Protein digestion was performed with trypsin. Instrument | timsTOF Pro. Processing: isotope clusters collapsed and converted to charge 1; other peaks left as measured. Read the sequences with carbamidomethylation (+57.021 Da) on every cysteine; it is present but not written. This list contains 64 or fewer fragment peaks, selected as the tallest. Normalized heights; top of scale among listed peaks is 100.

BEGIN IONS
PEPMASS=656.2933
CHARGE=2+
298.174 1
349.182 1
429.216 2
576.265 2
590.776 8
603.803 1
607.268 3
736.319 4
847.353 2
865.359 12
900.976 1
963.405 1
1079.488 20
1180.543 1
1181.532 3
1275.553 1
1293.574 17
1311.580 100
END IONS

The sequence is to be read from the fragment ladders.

The precursor at m/z 656.2933 with charge 2+ has a neutral mass of 1310.572 Da.

The y ions, taken from the C-terminus, build up from water plus a proton (19.018):
y? 607.268: +588.250 = an unassigned stretch
y? 736.319: +129.051 = E
y? 865.359: +129.040 = E
y? 1079.488: +214.129 = a gap that could be L/I + T
y? 1180.543: +101.055 = T
Final y -> MH+: 131.04 = M

b series | from N-terminus | start H+ (1.007):
b? 576.265: +575.258 = an unassigned stretch
b? 963.405: +387.140 = an unassigned stretch
Final b -> MH+ less water: 330.16 = an unassigned stretch

b 963.405 plus y 607.268 differs from the neutral mass plus two protons by 258.09 = a gap consistent with E + E

These steps get as far as MT<214.129>EE<258.09><330.16>, leaving the gaps open.

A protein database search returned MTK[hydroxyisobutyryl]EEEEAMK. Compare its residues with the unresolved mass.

- K[hydroxyisobutyryl]: calculated 214.132, observed 214.129
- EE: calculated 258.085, observed 258.09
- AMK: calculated 330.173, observed 330.16
Whole peptide: calculated 1310.573 Da, measured 1310.572.

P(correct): 90%
Explained peaks:
y5	607.268
y6	736.319
y7	865.359
y8	1079.488
y9	1180.543
y9++	590.776
b4	576.265
b7	963.405
y7-H2O	847.353
b3-H2O	429.216
precursor	1311.580